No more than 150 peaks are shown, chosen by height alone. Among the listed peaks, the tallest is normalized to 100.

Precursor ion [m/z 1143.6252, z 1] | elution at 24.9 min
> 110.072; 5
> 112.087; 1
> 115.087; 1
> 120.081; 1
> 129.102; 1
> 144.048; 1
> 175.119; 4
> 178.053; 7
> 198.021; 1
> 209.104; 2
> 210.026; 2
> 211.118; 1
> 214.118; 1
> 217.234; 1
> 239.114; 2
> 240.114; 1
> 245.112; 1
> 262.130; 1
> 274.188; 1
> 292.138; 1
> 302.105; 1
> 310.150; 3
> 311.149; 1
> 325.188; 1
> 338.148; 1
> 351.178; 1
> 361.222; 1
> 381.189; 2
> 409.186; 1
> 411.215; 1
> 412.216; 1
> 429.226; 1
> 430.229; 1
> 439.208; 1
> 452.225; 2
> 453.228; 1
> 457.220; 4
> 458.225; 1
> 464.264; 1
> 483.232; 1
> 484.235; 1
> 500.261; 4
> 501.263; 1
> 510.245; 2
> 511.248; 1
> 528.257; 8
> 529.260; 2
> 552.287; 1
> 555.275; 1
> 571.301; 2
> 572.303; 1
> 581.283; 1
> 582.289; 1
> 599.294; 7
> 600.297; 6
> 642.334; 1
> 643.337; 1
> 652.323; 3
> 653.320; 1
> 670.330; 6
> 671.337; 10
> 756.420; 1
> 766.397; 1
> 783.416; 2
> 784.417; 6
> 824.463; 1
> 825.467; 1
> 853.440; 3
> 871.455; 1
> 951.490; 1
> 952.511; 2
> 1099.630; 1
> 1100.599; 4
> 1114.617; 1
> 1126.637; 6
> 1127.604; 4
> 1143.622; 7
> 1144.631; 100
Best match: FATHAAALSVR, high, 99%
Formula: C51H82N16O14
Calculated mass: 1142.6196 Da
Error: -1.5 ppm
Backbone bonds with an ion: 7 of 10
Protein: Splicing factor, proline- and glutamine-rich (Sfpq, Q8VIJ6)
Organism: Mus musculus
Observed mass: 1142.618 Da
Residues the ladder does not order: F1-H4
Interpreted peaks: imm(H) (110.07), imm(R-NH3) (112.09), imm(F) (120.08), y1 (175.12), int. AAA (214.12), y2 (274.19), int. ATH-H2O (292.14), int. ATH (310.15), int. HAAA (351.18), y3 (361.22), int. ATHA (381.19), a4 (429.23), a4 13C (430.23), b4 (457.22), b4 13C (458.23), a5 (500.26), a5 13C (501.26), b5-H2O (510.25), b5-H2O 13C (511.25), b5 (528.26), b5 13C (529.26), a6 (571.30), a6 13C (572.30), b6-H2O (581.28), b6-H2O 13C (582.29), b6 (599.29), b6 13C (600.30), a7 (642.33), a7 13C (643.34), b7-H2O (652.32), b7 (670.33), b8 (783.42), precursor (1143.62)

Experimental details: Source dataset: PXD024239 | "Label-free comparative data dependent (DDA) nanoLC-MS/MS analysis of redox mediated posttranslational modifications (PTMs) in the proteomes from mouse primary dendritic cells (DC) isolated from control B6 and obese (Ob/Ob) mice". The sample was sourced from Mus musculus. Protease for the digest: trypsin. The mass spectrometer used for acquisition was Q Exactive HF.